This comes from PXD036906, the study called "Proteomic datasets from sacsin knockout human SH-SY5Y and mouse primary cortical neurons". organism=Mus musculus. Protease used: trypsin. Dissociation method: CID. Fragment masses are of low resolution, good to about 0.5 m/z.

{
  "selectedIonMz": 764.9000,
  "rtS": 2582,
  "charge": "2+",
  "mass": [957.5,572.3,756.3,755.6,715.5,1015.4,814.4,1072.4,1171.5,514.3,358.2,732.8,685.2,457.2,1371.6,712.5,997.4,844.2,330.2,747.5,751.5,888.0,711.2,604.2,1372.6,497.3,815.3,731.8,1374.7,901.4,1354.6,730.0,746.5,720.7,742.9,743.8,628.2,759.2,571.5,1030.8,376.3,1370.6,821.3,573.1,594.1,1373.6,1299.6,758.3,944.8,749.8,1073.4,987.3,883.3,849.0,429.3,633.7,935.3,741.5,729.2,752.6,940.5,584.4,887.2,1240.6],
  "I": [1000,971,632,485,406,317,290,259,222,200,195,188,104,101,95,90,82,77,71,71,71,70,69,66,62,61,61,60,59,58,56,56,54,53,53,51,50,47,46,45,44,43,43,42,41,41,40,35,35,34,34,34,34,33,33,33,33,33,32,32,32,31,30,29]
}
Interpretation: (tmt)-QVDLESNPQNR
Probability correct: 0.99
PTMs: a TMT 6/10/11-plex tag on the N-terminus
Formula: C60[13C]4H106N19[15N]O23
Theoretical neutral mass: 1527.7844 Da
Explained intensity: 67%
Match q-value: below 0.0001
Source protein: Probable helicase with zinc finger domain (Helz, Q6DFV5)
Protein positions: 1306-1316
Protein's organism: Mus musculus
Precursor neutral mass: 1527.785 Da
Labelled peaks:
- 514.3: y4
- 628.2: y5
- 715.5: y6
- 844.2: y7
- 957.5: y8
- 1072.4: y9
- 1171.5: y10
- 457.2: b2
- 572.3: b3
- 685.2: b4
- 814.4: b5
- 901.4: b6
- 1015.4: b7
- 1240.6: b9
- 1354.6: b10
- 497.3: y4-NH3
- 883.3: b6-H2O
- 997.4: b7-H2O
- 330.2: a1
- 429.3: a2
- 358.2: b1 or y6++
- 755.6: parent-H2O++
- 573.1: b3 13C
- 815.3: b5 13C
- 1073.4: y9 13C